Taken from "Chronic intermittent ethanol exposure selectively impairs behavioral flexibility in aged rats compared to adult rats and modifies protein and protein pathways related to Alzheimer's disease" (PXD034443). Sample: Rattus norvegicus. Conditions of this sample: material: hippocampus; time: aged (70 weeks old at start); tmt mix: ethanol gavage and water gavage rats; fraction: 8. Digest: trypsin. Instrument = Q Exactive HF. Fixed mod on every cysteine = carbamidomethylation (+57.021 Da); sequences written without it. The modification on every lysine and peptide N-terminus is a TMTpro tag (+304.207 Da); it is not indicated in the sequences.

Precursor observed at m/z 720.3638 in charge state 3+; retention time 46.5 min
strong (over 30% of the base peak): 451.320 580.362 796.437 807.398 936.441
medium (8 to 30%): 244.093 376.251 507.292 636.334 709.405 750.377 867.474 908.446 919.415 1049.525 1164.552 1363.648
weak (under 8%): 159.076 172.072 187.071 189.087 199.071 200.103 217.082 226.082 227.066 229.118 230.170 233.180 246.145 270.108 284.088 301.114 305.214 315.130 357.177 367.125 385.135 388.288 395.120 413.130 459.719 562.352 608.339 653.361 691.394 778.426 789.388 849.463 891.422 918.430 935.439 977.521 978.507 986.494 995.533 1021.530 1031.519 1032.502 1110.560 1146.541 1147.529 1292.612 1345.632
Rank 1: AMENGEIDQASEEK (prob. 99%)
PTMs: only the fixed ones
Calculated mass: 2158.0709 Da
Error: -0.6 ppm
Bonds covered: 13 of 13
From protein: Oxysterol-binding protein-related protein 1 (Osbpl1a, Q8K4M9)
Protein's organism: Rattus norvegicus
Neutral mass: 2158.070 Da
Ion assignments: 451.32 (y1) | 580.36 (y2) | 709.41 (y3) | 796.44 (y4) | 867.47 (y5) | 995.53 (y6) | 1110.56 (y7) | 376.25 (b1) | 507.29 (b2) | 636.33 (b3) | 750.38 (b4) | 807.40 (b5) | 936.44 (b6) | 1049.53 (b7) | 1164.55 (b8) | 1292.61 (b9) | 1363.65 (b10) | 562.35 (y2-H2O) | 691.39 (y3-H2O) | 778.43 (y4-H2O) | 849.46 (y5-H2O) | 977.52 (y6-H2O) | 978.51 (y6-NH3) | 789.39 (b5-H2O) | 918.43 (b6-H2O) | 919.42 (b6-NH3) | 1031.52 (b7-H2O) | 1032.50 (b7-NH3) | 1146.54 (b8-H2O) | 1147.53 (b8-NH3) | 1345.63 (b10-H2O) | 608.34 (a3) | 908.45 (a6) | 1021.53 (a7) | 159.08 (int(AS)) | 172.07 (int(NG)) | 187.07 (int(GE)) | 189.09 (int(SE-CO)) | 199.07 (int(SE-H2O)) | 200.10 (int(QA)) | 217.08 (int(SE)) | 226.08 (int(EN-H2O)) | 229.12 (int(ID)) | 244.09 (int(EN)) | 301.11 (int(ENG)) | 315.13 (int(DQA)) | 357.18 (int(IDQ)) | 305.21 (intact tag)